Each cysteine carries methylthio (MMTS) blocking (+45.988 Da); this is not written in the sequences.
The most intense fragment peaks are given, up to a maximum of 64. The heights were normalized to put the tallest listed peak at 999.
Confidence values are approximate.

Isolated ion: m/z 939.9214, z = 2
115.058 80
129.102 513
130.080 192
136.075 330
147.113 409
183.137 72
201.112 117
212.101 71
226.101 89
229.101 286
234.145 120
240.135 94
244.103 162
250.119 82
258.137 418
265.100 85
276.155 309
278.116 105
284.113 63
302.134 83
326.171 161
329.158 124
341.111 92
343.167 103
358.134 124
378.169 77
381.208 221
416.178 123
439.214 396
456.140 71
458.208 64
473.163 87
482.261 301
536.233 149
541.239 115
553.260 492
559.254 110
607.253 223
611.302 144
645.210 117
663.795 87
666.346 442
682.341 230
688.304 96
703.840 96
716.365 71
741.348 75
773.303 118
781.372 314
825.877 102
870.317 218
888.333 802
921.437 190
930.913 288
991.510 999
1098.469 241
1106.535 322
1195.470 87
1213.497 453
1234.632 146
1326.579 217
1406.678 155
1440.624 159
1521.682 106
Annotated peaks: 129.10 = y1-H2O | 136.08 = immonium Y | 147.11 = y1 | 276.16 = y2 | 326.17 = DPI internal | 341.11 = b4-NH3 | 358.13 = b4 | 416.18 = DGDK internal | 439.21 = y3 | 456.14 = b5-NH3 | 473.16 = b5 | 536.23 = y4-NH3 | 553.26 = y4 | 607.25 = b12++ | 645.21 = b7 | 663.80 = b13++ | 666.35 = y5 | 703.84 = y12++ | 716.37 = PIDINY internal | 773.30 = b8 | 781.37 = y6 | 825.88 = y14++ | 870.32 = b9-H2O | 888.33 = b9 | 930.91 = precursor-H2O++ | 991.51 = y8 | 1098.47 = b11 | 1106.54 = y9 | 1213.50 = b12 | 1234.63 = y10 | 1326.58 = b13 | 1406.68 = y12 | 1440.62 = b14
Top candidate: GGNEDGDKDPIDINYEK
Match confidence: 99%
Modified residues: none; Calculated monoisotopic mass: 1877.8279 Da; Precursor error: +0.2 ppm; Bonds covered: 12 of 16; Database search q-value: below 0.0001; Protein's organism: Gallus gallus; Observed mass: 1877.828 Da; Order not fixed by the main ion series: G1-N3, G6-D7, P10-I11

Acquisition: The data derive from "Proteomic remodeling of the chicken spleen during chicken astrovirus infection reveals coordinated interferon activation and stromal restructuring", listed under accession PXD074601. This one is from Gallus gallus. The sample: strain: specific-pathogen-free White Leghorn; material: spleen; time: 4 days post-infection. Proteolysis: trypsin. Mass spectrometer used: Q Exactive.